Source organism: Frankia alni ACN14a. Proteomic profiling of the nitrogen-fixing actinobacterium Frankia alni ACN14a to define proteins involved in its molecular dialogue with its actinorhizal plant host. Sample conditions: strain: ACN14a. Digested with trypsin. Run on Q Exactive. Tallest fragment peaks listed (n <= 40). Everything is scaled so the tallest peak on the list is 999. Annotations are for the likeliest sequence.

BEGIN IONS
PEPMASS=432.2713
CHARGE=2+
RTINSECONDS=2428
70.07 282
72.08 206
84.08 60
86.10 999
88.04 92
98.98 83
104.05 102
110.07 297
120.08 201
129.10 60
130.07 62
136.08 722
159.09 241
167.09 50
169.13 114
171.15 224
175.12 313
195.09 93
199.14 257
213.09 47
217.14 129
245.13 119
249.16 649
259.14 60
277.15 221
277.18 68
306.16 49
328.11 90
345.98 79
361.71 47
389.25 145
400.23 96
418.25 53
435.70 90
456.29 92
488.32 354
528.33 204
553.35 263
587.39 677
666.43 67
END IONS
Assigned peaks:
175.12,y1+ +R
389.25,y3+ +LT
488.32,y4+ +V
587.39,y5+ +V
249.16,a2+
171.15,VV-CO internal
199.14,VV internal
72.08,imm. V
86.10,imm. L/I
136.08,imm. Y
Call: LYVVLTR
How sure: 0.99
PTMs: none
Protein match: ATP-dependent DNA helicase (FRAAL3805, Q0RJ65)
Location: 821-827
Taxon: Frankia alni
Measured neutral mass: 862.528 Da
Order not fixed by the main ion series: L1-Y2, L5-T6